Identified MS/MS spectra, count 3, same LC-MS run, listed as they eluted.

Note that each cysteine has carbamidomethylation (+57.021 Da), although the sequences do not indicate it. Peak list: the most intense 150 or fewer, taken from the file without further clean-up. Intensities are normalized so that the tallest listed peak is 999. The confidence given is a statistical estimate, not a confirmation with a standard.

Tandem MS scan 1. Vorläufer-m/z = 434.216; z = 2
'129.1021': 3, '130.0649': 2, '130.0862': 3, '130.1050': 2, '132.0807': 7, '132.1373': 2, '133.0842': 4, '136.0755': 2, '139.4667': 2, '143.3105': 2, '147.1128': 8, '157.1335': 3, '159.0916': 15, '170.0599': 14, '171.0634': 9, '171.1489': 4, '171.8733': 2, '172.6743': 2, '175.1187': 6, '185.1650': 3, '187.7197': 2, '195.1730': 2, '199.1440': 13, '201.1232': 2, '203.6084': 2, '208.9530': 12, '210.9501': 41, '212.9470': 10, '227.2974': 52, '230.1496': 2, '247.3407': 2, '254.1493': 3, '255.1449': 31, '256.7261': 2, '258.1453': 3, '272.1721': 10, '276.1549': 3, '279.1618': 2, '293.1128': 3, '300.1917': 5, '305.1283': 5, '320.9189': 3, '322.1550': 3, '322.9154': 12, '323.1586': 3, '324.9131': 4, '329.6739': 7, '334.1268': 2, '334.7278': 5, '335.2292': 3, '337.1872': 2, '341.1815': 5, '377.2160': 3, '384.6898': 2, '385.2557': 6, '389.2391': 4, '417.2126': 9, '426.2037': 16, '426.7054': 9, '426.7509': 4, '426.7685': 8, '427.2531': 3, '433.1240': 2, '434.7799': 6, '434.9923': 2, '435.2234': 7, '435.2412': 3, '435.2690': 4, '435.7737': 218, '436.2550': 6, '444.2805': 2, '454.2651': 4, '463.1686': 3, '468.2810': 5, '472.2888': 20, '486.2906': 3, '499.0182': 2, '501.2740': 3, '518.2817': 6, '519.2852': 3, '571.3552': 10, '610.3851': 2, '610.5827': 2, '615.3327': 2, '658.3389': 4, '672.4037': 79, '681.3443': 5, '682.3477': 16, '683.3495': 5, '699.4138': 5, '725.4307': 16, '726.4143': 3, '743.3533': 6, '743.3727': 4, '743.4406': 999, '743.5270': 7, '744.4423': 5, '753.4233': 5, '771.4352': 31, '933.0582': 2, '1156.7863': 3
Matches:
1) QGHCLPR [90%]
Intensity explained: 4% | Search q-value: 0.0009 | Neutral mass: 866.417 Da | Order not shown by the fragments: Q1-G2, H3-C4
Peaks accounted for: 175.12 = y1; 255.14 = y2-NH3; 272.17 = y2; 385.26 = y3; 682.35 = y5; 683.35 = y5 isotope

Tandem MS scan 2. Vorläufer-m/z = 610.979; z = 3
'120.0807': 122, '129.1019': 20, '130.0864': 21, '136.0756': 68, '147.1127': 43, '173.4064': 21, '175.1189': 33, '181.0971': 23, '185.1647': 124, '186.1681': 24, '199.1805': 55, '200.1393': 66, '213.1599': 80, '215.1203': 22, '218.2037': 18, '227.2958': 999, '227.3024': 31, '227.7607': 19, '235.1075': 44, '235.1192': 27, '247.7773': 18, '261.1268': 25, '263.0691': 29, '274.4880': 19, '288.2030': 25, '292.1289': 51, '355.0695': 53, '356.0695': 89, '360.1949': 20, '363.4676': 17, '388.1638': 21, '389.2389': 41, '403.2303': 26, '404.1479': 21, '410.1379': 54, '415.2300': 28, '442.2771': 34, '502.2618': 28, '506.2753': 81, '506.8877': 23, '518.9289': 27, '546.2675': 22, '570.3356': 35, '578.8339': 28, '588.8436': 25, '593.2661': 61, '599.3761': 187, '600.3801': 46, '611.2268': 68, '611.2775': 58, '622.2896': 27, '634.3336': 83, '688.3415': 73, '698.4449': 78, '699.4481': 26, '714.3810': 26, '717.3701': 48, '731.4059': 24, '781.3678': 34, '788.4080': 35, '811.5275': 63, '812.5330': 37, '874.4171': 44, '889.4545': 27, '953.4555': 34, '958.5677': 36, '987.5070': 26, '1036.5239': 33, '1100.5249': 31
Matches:
1) LVYQNIFTAM(ox)QAM(ox)IR [99%]
Intensity explained: 26% | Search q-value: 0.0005 | Neutral mass: 1829.915 Da | Order not shown by the fragments: L1-V2, Y3-I6, T8-A9, A12-M13
Peaks accounted for: 120.08 = immonium F; 136.08 = immonium Y; 175.12 = y1; 185.16 = a2; 186.17 = a2 isotope; 213.16 = b2; 288.20 = y2; 442.28 = y4-CH4SO; 506.28 = y4; 570.34 = y5-CH4SO; 634.33 = y5; 714.38 = b6-NH3; 717.37 = y6-CH4SO; 731.41 = b6; 781.37 = y6; 788.41 = y7-CH4SO; 889.45 = y8-CH4SO; 953.46 = y8; 1036.52 = y9-CH4SO; 1100.52 = y9

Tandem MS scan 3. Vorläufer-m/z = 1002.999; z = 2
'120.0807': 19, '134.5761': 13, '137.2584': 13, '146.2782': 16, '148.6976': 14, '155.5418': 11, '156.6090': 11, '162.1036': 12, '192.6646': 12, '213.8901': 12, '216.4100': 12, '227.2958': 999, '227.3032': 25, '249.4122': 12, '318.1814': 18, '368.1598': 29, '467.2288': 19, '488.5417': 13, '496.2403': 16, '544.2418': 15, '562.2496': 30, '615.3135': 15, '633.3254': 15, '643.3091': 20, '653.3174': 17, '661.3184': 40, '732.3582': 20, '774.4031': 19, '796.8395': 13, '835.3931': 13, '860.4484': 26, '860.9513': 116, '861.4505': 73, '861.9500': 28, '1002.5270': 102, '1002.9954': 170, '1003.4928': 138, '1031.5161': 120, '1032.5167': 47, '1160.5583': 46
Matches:
1) LGFEDVIAEPVTTHSFDK [90%]
Intensity explained: 31% | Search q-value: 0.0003 | Neutral mass: 2003.983 Da | Order not shown by the fragments: L1-F3, E4-D5, P10-V11, T12-H14, S15-K18
Peaks accounted for: 120.08 = immonium F; 318.18 = b3; 496.24 = y4; 544.24 = b5-H2O; 562.25 = b5; 633.33 = a6; 643.31 = b6-H2O; 661.32 = b6; 774.40 = b7; 835.39 = y7; 1003.00 = p 2+; 1003.49 = p 2+ isotope; 1031.52 = y9; 1032.52 = y9 isotope; 1160.56 = y10

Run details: The sample material stems from Homo sapiens. Proteins were digested with trypsin. The peptide ions were fragmented by HCD; the mass spectrometer was Orbitrap Exploris 480.